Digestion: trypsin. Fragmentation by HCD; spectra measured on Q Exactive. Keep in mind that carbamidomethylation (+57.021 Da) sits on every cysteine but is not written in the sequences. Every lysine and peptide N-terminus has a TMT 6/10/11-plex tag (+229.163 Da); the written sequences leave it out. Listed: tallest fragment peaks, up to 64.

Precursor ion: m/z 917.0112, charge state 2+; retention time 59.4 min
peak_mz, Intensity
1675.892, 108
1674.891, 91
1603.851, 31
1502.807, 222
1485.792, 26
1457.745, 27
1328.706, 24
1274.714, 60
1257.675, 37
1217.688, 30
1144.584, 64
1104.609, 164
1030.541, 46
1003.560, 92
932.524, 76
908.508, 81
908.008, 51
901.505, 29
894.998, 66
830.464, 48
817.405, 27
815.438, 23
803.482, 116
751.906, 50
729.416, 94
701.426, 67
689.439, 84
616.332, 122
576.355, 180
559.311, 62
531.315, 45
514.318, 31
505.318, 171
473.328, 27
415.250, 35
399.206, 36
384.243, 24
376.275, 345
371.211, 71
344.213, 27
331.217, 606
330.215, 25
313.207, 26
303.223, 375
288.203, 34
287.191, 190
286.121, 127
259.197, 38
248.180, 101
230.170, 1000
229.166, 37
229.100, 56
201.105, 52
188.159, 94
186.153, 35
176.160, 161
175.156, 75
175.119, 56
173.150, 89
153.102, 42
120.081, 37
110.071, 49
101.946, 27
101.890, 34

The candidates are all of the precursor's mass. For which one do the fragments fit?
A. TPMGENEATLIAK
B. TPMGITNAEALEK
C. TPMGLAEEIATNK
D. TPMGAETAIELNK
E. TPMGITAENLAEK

E, sequence TPMGITAENLAEK.

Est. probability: 0.99
Assignments: internal PM-CO (201.11) | internal PM (229.10) | tag ion (230.17) | internal PMG (286.12) | a1 (303.22) | b1 (331.22) | y1 (376.28) | internal PMGI (399.21) | y2 (505.32) | a3 (531.32) | b3 (559.31) | y3 (576.36) | b4 (616.33) | y4 (689.44) | a5 (701.43) | b5 (729.42) | y12++ (751.91) | y5 (803.48) | b6 (830.46) | b7 (901.51) | p-H2O++ (908.01) | p-NH3++ (908.51) | y6 (932.52) | y7 (1003.56) | b8 (1030.54) | y8 (1104.61) | b9 (1144.58) | y9 (1217.69) | b10 (1257.68) | y10 (1274.71) | b11 (1328.71) | b12 (1457.75) | y12-NH3 (1485.79) | y12 (1502.81)